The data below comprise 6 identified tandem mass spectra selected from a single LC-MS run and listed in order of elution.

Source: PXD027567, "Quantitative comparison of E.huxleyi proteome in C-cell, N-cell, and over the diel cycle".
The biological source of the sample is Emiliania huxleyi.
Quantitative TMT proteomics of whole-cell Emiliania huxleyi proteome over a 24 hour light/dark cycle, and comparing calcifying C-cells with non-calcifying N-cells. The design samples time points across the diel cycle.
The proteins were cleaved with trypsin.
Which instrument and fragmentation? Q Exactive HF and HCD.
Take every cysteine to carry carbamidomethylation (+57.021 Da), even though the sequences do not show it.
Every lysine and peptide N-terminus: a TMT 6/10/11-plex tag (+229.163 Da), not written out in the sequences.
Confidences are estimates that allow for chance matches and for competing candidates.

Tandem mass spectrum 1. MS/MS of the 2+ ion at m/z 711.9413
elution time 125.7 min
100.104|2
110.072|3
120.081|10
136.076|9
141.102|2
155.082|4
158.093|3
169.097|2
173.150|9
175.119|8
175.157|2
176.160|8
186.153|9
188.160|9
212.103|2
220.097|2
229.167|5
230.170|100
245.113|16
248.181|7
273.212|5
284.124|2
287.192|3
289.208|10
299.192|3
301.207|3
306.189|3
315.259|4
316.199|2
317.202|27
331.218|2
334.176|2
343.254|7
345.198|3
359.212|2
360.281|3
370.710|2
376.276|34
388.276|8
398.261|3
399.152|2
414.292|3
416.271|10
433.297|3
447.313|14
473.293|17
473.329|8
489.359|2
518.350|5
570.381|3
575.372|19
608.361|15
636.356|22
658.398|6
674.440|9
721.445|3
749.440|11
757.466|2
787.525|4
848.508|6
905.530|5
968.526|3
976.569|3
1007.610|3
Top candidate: SVGYLVGAAK
How sure: 0.99
Ion assignments:
100.104|2 [n/a]
110.072|3 [n/a]
120.081|10 [n/a]
136.076|9 [imm. Y]
141.102|2 [n/a]
155.082|4 [n/a]
158.093|3 [n/a]
169.097|2 [n/a]
173.150|9 [n/a]
175.119|8 [n/a]
175.157|2 [n/a]
176.160|8 [n/a]
186.153|9 [n/a]
188.160|9 [n/a]
212.103|2 [n/a]
220.097|2 [n/a]
229.167|5 [n/a]
230.170|100 [tag ion]
245.113|16 [n/a]
248.181|7 [n/a]
273.212|5 [n/a]
284.124|2 [n/a]
287.192|3 [n/a]
289.208|10 [a1]
299.192|3 [n/a]
301.207|3 [n/a]
306.189|3 [n/a]
315.259|4 [n/a]
316.199|2 [n/a]
317.202|27 [b1]
331.218|2 [n/a]
334.176|2 [int GYL]
343.254|7 [n/a]
345.198|3 [n/a]
359.212|2 [n/a]
360.281|3 [n/a]
370.710|2 [n/a]
376.276|34 [y1]
388.276|8 [a2]
398.261|3 [b2-18]
399.152|2 [n/a]
414.292|3 [n/a]
416.271|10 [b2]
433.297|3 [n/a]
447.313|14 [y2]
473.293|17 [b3]
473.329|8 [n/a]
489.359|2 [n/a]
518.350|5 [y3]
570.381|3 [n/a]
575.372|19 [y4]
608.361|15 [a4]
636.356|22 [b4]
658.398|6 [n/a]
674.440|9 [y5]
721.445|3 [a5]
749.440|11 [b5]
757.466|2 [n/a]
787.525|4 [y6]
848.508|6 [b6]
905.530|5 [b7]
968.526|3 [n/a]
976.569|3 [b8]
1007.610|3 [y8]

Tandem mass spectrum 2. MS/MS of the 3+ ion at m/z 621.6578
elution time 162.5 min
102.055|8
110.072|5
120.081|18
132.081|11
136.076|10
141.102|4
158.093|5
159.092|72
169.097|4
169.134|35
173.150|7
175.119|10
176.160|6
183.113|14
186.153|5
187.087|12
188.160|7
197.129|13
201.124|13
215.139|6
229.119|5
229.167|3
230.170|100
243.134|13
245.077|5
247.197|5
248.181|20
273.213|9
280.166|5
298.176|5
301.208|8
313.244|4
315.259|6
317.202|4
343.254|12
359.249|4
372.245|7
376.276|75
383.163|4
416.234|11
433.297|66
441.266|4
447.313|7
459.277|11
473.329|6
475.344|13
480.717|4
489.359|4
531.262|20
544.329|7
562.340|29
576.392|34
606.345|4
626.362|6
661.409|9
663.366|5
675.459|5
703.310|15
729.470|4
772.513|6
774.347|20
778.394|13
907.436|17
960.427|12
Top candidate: ADN(deam)GDAWLEVEGK
How sure: 0.99
Ion assignments:
102.055|8 [imm. E]
110.072|5 [n/a]
120.081|18 [n/a]
132.081|11 [n/a]
136.076|10 [n/a]
141.102|4 [n/a]
158.093|5 [n/a]
159.092|72 [imm. W]
169.097|4 [n/a]
169.134|35 [n/a]
173.150|7 [n/a]
175.119|10 [n/a]
176.160|6 [n/a]
183.113|14 [n/a]
186.153|5 [n/a]
187.087|12 [n/a]
188.160|7 [n/a]
197.129|13 [n/a]
201.124|13 [int EV-28]
215.139|6 [int LE-28]
229.119|5 [int EV]
229.167|3 [n/a]
230.170|100 [tag ion]
243.134|13 [int LE]
245.077|5 [n/a]
247.197|5 [n/a]
248.181|20 [n/a]
273.213|9 [a1]
280.166|5 [n/a]
298.176|5 [n/a]
301.208|8 [b1]
313.244|4 [n/a]
315.259|6 [n/a]
317.202|4 [n/a]
343.254|12 [n/a]
359.249|4 [y1-17]
372.245|7 [n/a]
376.276|75 [y1]
383.163|4 [n/a]
416.234|11 [b2]
433.297|66 [y2]
441.266|4 [n/a]
447.313|7 [n/a]
459.277|11 [n/a]
473.329|6 [n/a]
475.344|13 [n/a]
480.717|4 [n/a]
489.359|4 [n/a]
531.262|20 [b3]
544.329|7 [y3-18]
562.340|29 [y3]
576.392|34 [n/a]
606.345|4 [n/a]
626.362|6 [n/a]
661.409|9 [y4]
663.366|5 [n/a]
675.459|5 [n/a]
703.310|15 [b5]
729.470|4 [n/a]
772.513|6 [n/a]
774.347|20 [b6]
778.394|13 [n/a]
907.436|17 [n/a]
960.427|12 [b7]

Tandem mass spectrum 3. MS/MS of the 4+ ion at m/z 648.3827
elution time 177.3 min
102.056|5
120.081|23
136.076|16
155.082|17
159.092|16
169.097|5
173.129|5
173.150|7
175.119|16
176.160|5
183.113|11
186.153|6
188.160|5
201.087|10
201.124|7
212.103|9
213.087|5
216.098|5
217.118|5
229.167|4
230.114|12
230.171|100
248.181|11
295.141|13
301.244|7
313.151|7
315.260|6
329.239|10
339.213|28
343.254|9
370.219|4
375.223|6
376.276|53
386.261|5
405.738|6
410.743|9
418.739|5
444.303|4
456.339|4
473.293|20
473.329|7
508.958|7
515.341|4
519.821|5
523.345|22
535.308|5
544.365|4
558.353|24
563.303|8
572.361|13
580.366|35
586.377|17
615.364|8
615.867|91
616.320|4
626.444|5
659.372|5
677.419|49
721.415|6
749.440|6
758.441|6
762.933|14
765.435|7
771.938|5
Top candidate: VGSVWKDPNTVVTAPGFK isolated at M+1
How sure: 0.99
Ion assignments:
102.056|5 [n/a]
120.081|23 [imm. F]
136.076|16 [n/a]
155.082|17 [int PG]
159.092|16 [imm. W]
169.097|5 [int AP]
173.129|5 [int TV-28]
173.150|7 [n/a]
175.119|16 [n/a]
176.160|5 [n/a]
183.113|11 [int TV-18]
186.153|6 [n/a]
188.160|5 [n/a]
201.087|10 [n/a]
201.124|7 [int TV]
212.103|9 [int PN]
213.087|5 [int DP]
216.098|5 [int NT]
217.118|5 [n/a]
229.167|4 [n/a]
230.114|12 [n/a]
230.171|100 [tag ion]
248.181|11 [n/a]
295.141|13 [int PNT-18]
301.244|7 [a1]
313.151|7 [int PNT]
315.260|6 [n/a]
329.239|10 [b1]
339.213|28 [y4^2+]
343.254|9 [n/a]
370.219|4 [n/a]
375.223|6 [n/a]
376.276|53 [y1]
386.261|5 [b2]
405.738|6 [n/a]
410.743|9 [n/a]
418.739|5 [n/a]
444.303|4 [n/a]
456.339|4 [n/a]
473.293|20 [b3]
473.329|7 [n/a]
508.958|7 [n/a]
515.341|4 [n/a]
519.821|5 [n/a]
523.345|22 [y2]
535.308|5 [n/a]
544.365|4 [a4]
558.353|24 [b6^2+]
563.303|8 [n/a]
572.361|13 [b4]
580.366|35 [y3]
586.377|17 [n/a]
615.364|8 [n/a]
615.867|91 [b7^2+]
616.320|4 [n/a]
626.444|5 [n/a]
659.372|5 [int WKD]
677.419|49 [y4]
721.415|6 [b9^2+]
749.440|6 [n/a]
758.441|6 [b5]
762.933|14 [b10-18^2+]
765.435|7 [n/a]
771.938|5 [b10^2+]

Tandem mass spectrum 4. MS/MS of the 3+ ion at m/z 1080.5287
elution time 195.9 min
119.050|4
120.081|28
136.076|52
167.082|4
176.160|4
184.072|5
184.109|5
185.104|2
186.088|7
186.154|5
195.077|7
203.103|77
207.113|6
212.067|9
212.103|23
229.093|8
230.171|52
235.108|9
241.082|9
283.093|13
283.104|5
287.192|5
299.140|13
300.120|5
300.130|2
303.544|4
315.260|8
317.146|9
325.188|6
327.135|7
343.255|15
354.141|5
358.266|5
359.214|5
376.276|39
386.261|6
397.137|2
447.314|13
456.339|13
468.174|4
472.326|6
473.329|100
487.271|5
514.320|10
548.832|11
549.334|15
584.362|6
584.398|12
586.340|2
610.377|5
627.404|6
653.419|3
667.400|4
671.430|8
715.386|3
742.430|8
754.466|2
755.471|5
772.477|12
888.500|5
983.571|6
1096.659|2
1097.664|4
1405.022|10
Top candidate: GVQIDGADDSYDFGSGAGFYVDATQPK isolated at M+1
How sure: 0.90
Ion assignments:
119.050|4 [n/a]
120.081|28 [imm. F]
136.076|52 [imm. Y]
167.082|4 [n/a]
176.160|4 [n/a]
184.072|5 [n/a]
184.109|5 [n/a]
185.104|2 [n/a]
186.088|7 [int GAG]
186.154|5 [n/a]
195.077|7 [n/a]
203.103|77 [n/a]
207.113|6 [n/a]
212.067|9 [n/a]
212.103|23 [n/a]
229.093|8 [n/a]
230.171|52 [tag ion]
235.108|9 [n/a]
241.082|9 [n/a]
283.093|13 [n/a]
283.104|5 [n/a]
287.192|5 [b1]
299.140|13 [n/a]
300.120|5 [n/a]
300.130|2 [n/a]
303.544|4 [n/a]
315.260|8 [n/a]
317.146|9 [n/a]
325.188|6 [n/a]
327.135|7 [n/a]
343.255|15 [n/a]
354.141|5 [n/a]
358.266|5 [a2]
359.214|5 [n/a]
376.276|39 [y1]
386.261|6 [b2]
397.137|2 [n/a]
447.314|13 [n/a]
456.339|13 [n/a]
468.174|4 [n/a]
472.326|6 [n/a]
473.329|100 [y2]
487.271|5 [n/a]
514.320|10 [b3]
548.832|11 [n/a]
549.334|15 [n/a]
584.362|6 [y3-17]
584.398|12 [n/a]
586.340|2 [n/a]
610.377|5 [b4-17]
627.404|6 [b4]
653.419|3 [n/a]
667.400|4 [n/a]
671.430|8 [n/a]
715.386|3 [n/a]
742.430|8 [b5]
754.466|2 [n/a]
755.471|5 [n/a]
772.477|12 [n/a]
888.500|5 [y6]
983.571|6 [n/a]
1096.659|2 [n/a]
1097.664|4 [n/a]
1405.022|10 [n/a]

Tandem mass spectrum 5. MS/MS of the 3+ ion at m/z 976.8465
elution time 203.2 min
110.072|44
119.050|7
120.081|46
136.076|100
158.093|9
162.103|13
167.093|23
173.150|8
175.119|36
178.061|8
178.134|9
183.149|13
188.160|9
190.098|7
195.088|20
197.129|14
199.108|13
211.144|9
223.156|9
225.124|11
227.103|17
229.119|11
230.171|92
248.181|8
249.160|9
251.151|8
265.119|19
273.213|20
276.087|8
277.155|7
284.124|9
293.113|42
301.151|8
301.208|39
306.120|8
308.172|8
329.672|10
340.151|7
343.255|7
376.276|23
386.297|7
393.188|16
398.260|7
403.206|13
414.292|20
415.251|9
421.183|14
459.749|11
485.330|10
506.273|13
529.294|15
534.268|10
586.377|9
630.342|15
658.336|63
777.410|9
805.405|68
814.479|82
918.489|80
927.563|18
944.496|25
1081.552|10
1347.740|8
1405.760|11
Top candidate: ANNEFIYELDAAPEGHLPLTNTLR isolated at M+1
How sure: 0.90
Ion assignments:
110.072|44 [imm. H]
119.050|7 [n/a]
120.081|46 [imm. F]
136.076|100 [imm. Y]
158.093|9 [y1-17]
162.103|13 [n/a]
167.093|23 [int GH-28]
173.150|8 [n/a]
175.119|36 [y1]
178.061|8 [n/a]
178.134|9 [n/a]
183.149|13 [int LP-28]
188.160|9 [n/a]
190.098|7 [n/a]
195.088|20 [int GH]
197.129|14 [n/a]
199.108|13 [int PE-28]
211.144|9 [int LP]
223.156|9 [int HL-28]
225.124|11 [n/a]
227.103|17 [int PE]
229.119|11 [int LD]
230.171|92 [tag ion]
248.181|8 [n/a]
249.160|9 [int IY-28]
251.151|8 [int HL]
265.119|19 [int YE-28]
273.213|20 [a1]
276.087|8 [n/a]
277.155|7 [int IY]
284.124|9 [int PEG]
293.113|42 [int YE]
301.151|8 [n/a]
301.208|39 [b1]
306.120|8 [n/a]
308.172|8 [int GHL]
329.672|10 [n/a]
340.151|7 [n/a]
343.255|7 [n/a]
376.276|23 [n/a]
386.297|7 [n/a]
393.188|16 [n/a]
398.260|7 [n/a]
403.206|13 [n/a]
414.292|20 [n/a]
415.251|9 [b2]
421.183|14 [int PEGH]
459.749|11 [n/a]
485.330|10 [n/a]
506.273|13 [n/a]
529.294|15 [b3]
534.268|10 [int PEGHL]
586.377|9 [n/a]
630.342|15 [a4]
658.336|63 [b4]
777.410|9 [a5]
805.405|68 [b5]
814.479|82 [y7]
918.489|80 [b6]
927.563|18 [y8]
944.496|25 [n/a]
1081.552|10 [b7]
1347.740|8 [y12]
1405.760|11 [n/a]

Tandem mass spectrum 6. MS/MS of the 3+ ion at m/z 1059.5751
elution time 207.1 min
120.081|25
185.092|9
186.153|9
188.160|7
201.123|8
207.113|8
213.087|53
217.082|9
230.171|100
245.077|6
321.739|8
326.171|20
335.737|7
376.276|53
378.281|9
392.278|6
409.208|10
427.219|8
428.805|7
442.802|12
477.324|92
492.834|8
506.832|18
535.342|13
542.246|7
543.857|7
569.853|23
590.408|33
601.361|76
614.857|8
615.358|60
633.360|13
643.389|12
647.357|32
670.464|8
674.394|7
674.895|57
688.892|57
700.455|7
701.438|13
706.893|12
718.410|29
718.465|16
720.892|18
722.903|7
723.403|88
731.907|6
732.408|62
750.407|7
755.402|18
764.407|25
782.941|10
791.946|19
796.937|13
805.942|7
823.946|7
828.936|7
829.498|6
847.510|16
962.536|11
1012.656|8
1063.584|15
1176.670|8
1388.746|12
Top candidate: M(ox)KLTQGCFSFLPDLTDEQITK isolated at M+1
How sure: 0.99
Ion assignments:
120.081|25 [imm. F]
185.092|9 [n/a]
186.153|9 [n/a]
188.160|7 [n/a]
201.123|8 [n/a]
207.113|8 [n/a]
213.087|53 [n/a]
217.082|9 [n/a]
230.171|100 [tag ion]
245.077|6 [n/a]
321.739|8 [n/a]
326.171|20 [int LPD]
335.737|7 [n/a]
376.276|53 [y1]
378.281|9 [n/a]
392.278|6 [n/a]
409.208|10 [n/a]
427.219|8 [int PDLT]
428.805|7 [n/a]
442.802|12 [n/a]
477.324|92 [y2]
492.834|8 [n/a]
506.832|18 [n/a]
535.342|13 [n/a]
542.246|7 [int PDLTD]
543.857|7 [n/a]
569.853|23 [n/a]
590.408|33 [y3]
601.361|76 [n/a]
614.857|8 [n/a]
615.358|60 [n/a]
633.360|13 [n/a]
643.389|12 [n/a]
647.357|32 [b7^2+]
670.464|8 [b2-64]
674.394|7 [n/a]
674.895|57 [n/a]
688.892|57 [n/a]
700.455|7 [y4-18]
701.438|13 [y4-17]
706.893|12 [n/a]
718.410|29 [n/a]
718.465|16 [y4]
720.892|18 [b8^2+]
722.903|7 [n/a]
723.403|88 [n/a]
731.907|6 [n/a]
732.408|62 [n/a]
750.407|7 [n/a]
755.402|18 [b9-18^2+]
764.407|25 [b9^2+]
782.941|10 [n/a]
791.946|19 [n/a]
796.937|13 [n/a]
805.942|7 [n/a]
823.946|7 [n/a]
828.936|7 [b10-18^2+]
829.498|6 [y5-18]
847.510|16 [y5]
962.536|11 [y6]
1012.656|8 [b5-64]
1063.584|15 [y7]
1176.670|8 [y8]
1388.746|12 [y10]